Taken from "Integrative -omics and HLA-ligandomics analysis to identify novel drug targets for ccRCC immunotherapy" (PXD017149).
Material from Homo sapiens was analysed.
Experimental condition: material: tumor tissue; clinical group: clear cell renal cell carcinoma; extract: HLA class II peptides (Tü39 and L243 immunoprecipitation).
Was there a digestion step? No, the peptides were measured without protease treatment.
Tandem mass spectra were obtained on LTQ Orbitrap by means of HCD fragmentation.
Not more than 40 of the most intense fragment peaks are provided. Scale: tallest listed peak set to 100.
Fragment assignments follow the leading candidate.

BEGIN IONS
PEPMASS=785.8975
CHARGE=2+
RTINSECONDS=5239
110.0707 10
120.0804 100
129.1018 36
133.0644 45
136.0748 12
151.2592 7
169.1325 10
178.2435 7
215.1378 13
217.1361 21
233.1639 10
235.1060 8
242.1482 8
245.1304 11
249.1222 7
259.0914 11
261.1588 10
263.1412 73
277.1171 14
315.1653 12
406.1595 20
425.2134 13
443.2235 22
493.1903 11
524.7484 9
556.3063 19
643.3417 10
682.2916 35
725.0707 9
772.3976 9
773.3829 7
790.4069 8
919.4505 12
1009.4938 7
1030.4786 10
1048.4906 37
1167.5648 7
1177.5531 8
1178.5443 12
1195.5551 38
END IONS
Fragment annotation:
263.14: y2+
315.17: b3+
443.22: b4+
556.31: b5+
643.34: b6+
790.41: b7+
919.45: b8+
1048.49: b9+
524.75: b9++
1195.56: b10+
245.13: y2-H2O+
425.21: b4-H2O+
772.40: b7-H2O+
773.38: b7-NH3+
1030.48: b9-H2O+
1177.55: b10-H2O+
1167.56: a10+
233.16: int. FI-CO
235.11: int. SF
242.15: int. QL
249.12: int. FE-CO
259.09: int. EE
261.16: int. FI
277.12: int. FE
406.16: int. FEE
493.19: int. SFEE
120.08: F immonium
Ranked matches:
  ADKQLSFEEFIML, probability 99%
Error: +3.5 ppm | Cleavages seen: 9 of 12 | Source protein: Protein S100-A9 (S100A9, P06702) | Position in protein: 70-82